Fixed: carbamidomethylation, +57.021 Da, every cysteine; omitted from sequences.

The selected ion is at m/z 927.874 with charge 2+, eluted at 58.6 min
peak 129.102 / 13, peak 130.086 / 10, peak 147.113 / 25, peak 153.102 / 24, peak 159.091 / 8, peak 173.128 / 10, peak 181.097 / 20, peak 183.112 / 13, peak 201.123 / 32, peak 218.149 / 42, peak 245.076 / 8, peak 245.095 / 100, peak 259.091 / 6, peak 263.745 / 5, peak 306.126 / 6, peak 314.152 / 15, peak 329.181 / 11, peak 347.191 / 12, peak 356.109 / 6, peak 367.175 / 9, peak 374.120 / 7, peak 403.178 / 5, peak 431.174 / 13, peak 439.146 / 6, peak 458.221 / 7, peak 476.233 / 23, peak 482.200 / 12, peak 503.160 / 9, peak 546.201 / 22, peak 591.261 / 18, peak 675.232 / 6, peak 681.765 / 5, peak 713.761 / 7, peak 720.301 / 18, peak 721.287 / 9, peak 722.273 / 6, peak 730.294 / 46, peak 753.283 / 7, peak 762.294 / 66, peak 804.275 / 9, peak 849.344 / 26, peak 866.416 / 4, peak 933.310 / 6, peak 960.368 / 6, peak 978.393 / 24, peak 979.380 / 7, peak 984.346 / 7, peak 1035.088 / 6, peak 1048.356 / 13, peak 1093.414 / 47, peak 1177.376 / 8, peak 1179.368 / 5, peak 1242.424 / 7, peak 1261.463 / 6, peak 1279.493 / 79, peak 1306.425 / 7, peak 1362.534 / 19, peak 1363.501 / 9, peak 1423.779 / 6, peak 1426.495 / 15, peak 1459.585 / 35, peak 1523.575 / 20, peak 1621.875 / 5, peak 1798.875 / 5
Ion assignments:
* 147.11 = y1
* 218.15 = y2
* 347.19 = y3
* 476.23 = y4
* 591.26 = y5
* 720.30 = y6
* 849.34 = y7
* 978.39 = y8
* 1093.41 = y9
* 1279.49 = y10
* 713.76 = y11++
* 1523.58 = y12
* 762.29 = y12++
* 201.12 = b2
* 129.10 = y1-H2O
* 130.09 = y1-NH3
* 329.18 = y3-H2O
* 458.22 = y4-H2O
* 960.37 = y8-H2O
* 1362.53 = y11-CH4SO
* 681.77 = y11-CH4SO++
* 1459.59 = y12-CH4SO
* 730.29 = y12-CH4SO++
* 753.28 = y12-H2O++
* 183.11 = b2-H2O
* 314.15 = b3-H2O
* 173.13 = a2
* 245.08 = internal-DE
* 245.10 = internal-PM(ox)
* 259.09 = internal-EE
* 356.11 = internal-DEE-H2O
* 374.12 = internal-DEE
* 431.17 = internal-PM(ox)W
* 503.16 = internal-DEEE
* 546.20 = internal-PM(ox)WD
* 159.09 = W immonium
Call: ISMPM(ox)WDEEEDEEAK - 99%
Elemental formula: C77H115N17O32S2; Calculated mass: 1853.7335 Da; Matched intensity: 78%; Bond coverage: 13 of 14; Protein: Filamin-A (FLNA, P21333); Taxon: Homo sapiens

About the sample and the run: This sample is of Homo sapiens origin. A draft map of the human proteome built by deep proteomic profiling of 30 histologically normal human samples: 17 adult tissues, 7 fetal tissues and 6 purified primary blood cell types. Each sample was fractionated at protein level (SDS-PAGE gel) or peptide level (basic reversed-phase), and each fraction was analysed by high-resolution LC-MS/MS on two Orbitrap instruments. Sample conditions: clinical group: histologically normal; time: adult; material: B cells; extract: basic reversed-phase peptide fractionation; method: basic reversed-phase fractionation, LTQ Orbitrap Elite; fraction: 07. The experiment used HCD for fragmentation.